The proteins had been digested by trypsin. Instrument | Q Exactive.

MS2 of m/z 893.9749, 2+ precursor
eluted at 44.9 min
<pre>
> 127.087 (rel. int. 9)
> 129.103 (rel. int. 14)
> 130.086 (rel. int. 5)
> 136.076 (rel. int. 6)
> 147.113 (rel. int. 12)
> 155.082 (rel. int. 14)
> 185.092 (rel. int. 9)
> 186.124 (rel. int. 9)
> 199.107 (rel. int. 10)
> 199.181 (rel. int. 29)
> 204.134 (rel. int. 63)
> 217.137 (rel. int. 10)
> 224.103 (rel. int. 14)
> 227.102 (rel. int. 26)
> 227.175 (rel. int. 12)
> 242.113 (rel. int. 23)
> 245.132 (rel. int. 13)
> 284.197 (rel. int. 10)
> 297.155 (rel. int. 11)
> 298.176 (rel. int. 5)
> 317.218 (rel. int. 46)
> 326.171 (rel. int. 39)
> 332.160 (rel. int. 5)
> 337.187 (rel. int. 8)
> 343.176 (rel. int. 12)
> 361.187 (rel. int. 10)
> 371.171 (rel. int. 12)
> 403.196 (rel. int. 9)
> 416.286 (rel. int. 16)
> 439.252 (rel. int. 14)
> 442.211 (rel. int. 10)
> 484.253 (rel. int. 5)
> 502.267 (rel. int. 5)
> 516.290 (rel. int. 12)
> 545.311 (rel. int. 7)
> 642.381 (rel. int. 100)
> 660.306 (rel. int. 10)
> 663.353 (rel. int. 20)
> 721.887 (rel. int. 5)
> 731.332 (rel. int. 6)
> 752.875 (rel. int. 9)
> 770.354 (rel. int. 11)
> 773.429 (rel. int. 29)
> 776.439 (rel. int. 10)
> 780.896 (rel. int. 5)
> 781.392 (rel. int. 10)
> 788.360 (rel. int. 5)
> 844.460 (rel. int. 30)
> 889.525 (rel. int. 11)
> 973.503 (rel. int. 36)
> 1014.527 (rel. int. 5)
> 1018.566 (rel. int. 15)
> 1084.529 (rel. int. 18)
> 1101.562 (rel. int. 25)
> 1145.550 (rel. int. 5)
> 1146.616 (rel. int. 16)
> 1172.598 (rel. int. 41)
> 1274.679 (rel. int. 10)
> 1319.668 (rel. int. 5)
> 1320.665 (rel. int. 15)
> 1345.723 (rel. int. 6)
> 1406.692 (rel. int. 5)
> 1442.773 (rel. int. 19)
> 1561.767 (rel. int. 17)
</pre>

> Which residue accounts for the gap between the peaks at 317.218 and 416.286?
Taking the difference yields 99.068, in agreement with valine (V), residue mass 99.068.

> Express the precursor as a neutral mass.
Result 1785.935 Da; calc: (m/z − 1.00728) × 2.

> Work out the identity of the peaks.
147.113 -> y1 +K, 204.134 -> y2 +G, 317.218 -> y3 +I, 416.286 -> y4 +V, 642.381 -> y6 +PE, 773.429 -> y7 +M, 844.460 -> y8 +A, 973.503 -> y9 +E, 1101.562 -> y10 +Q, 1172.598 -> y11 +A, 1319.668 -> y12 +F, 1406.692 -> y13 +S, 780.896 -> y15(2+) +GP, 227.175 -> b2 +IL, 284.197 -> b3 +G, 1014.527 -> b10, 129.103 -> y1-H2O, 130.086 -> y1-NH3, 186.124 -> y2-H2O, 1084.529 -> y10-NH3, 199.181 -> a2, 127.087 -> int. GP-CO, 155.082 -> int. GP, 185.092 -> int. PS, 199.107 -> int. PE-CO, 224.103 -> int. GPS-H2O, 227.102 -> int. PE, 242.113 -> int. GPS, 326.171 -> int. PEV, 332.160 -> int. PSF, 403.196 -> int. PSFA, 439.252 -> int. PEVI

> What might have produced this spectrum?
ILGPSFAQEAMPEVIGK (99%)